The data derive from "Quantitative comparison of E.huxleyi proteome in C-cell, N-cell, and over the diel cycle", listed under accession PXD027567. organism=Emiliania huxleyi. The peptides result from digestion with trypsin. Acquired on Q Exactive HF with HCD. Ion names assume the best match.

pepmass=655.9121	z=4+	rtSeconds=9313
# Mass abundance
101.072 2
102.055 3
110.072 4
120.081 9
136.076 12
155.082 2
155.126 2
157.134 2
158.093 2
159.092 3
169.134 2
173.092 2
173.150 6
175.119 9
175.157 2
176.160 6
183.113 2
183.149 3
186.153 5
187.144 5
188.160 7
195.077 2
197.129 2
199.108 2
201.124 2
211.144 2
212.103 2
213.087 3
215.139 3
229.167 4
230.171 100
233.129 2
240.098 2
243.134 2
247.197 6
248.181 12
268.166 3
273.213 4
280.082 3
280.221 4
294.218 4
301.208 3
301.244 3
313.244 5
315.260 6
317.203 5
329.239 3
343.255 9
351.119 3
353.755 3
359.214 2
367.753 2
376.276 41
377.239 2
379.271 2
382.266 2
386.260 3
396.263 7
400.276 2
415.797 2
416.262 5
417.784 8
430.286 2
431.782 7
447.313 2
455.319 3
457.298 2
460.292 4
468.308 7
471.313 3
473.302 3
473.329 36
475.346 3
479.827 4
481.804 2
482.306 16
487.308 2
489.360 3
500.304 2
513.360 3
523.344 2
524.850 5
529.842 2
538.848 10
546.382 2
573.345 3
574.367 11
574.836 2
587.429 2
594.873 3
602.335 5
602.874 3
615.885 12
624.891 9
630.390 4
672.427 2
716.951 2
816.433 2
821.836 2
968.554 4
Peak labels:
y1 376.276
y2 473.329
y3++ 415.797
y4++ 479.827
y6++ 594.873
y7++ 630.390
b1 587.429
b1++ 294.218
b2++ 367.753
b3++ 396.263
b4++ 431.782
b5++ 482.306
b6++ 538.848
b7++ 574.367
b8++ 624.891
b10++ 716.951
y2-H2O 455.319
y4-NH3++ 471.313
b5-H2O++ 473.302
b6-H2O++ 529.842
b8-H2O++ 615.885
b9-H2O++ 672.427
Imm-Q 101.072
Imm-E 102.055
Imm-F 120.081
tag ion 230.171
Best candidate: [TMT6plex]-K[TMT6plex]FGATLATLATEQK[TMT6plex]PK[TMT6plex], probability 0.99
Molecular formula: C109[13C]16H210N24[15N]4O31; Precursor mass error: +2.2 ppm; Matched intensity: 53%; Cleavages seen: 14 of 15; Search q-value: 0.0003; Precursor neutral mass: 2619.619 Da; Residues whose order the peaks leave open: T11-E12